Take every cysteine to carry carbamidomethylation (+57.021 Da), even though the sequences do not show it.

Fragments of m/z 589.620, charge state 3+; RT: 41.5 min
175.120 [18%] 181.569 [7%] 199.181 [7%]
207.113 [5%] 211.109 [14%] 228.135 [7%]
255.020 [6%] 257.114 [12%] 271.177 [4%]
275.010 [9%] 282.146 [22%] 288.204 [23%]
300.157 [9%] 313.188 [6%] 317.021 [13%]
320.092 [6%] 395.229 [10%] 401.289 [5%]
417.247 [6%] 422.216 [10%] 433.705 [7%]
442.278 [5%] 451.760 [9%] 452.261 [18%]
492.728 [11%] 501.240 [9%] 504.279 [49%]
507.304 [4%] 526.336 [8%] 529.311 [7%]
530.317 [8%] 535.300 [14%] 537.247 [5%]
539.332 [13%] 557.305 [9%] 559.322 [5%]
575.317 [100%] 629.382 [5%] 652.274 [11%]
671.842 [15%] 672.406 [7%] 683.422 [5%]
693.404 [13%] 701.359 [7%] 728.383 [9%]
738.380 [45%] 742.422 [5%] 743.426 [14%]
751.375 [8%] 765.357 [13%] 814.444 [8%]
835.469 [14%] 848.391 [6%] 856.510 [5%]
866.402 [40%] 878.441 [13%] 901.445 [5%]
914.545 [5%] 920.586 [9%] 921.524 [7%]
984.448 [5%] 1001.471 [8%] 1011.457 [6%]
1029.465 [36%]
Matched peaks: 175.120 [y1], 228.135 [int(GK(ac))], 271.177 [y2-NH3], 288.204 [y2], 417.247 [y3], 422.216 [b4], 433.705 [b8(2+)], 504.279 [y4], 507.304 [a5], 535.300 [b5], 557.305 [y5-H2O], 575.317 [y5], 738.380 [y6], 751.375 [b7], 848.391 [b8-H2O], 866.402 [b8], 901.445 [y7], 1001.471 [a9], 1011.457 [b9-H2O], 1029.465 [b9]
Leading candidate: GGK(ac)HITDDYYASELR (confident)
Molecular formula: C77H115N21O27 | Calculated mass: 1765.8271 Da | Explained intensity: 50% | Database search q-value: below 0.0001 | Protein's organism: Saccharomyces cerevisiae | Measured neutral mass: 1765.838 Da | Stretches of unproven order: G1-H4, T6-D7

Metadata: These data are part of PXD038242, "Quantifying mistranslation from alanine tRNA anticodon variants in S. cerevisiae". The sample comes from Saccharomyces cerevisiae. Sample details: material: cells; medium: medium lacking leucine and uracil. The digest was prepared with trypsin. Recorded with HCD fragmentation (instrument: Orbitrap Eclipse).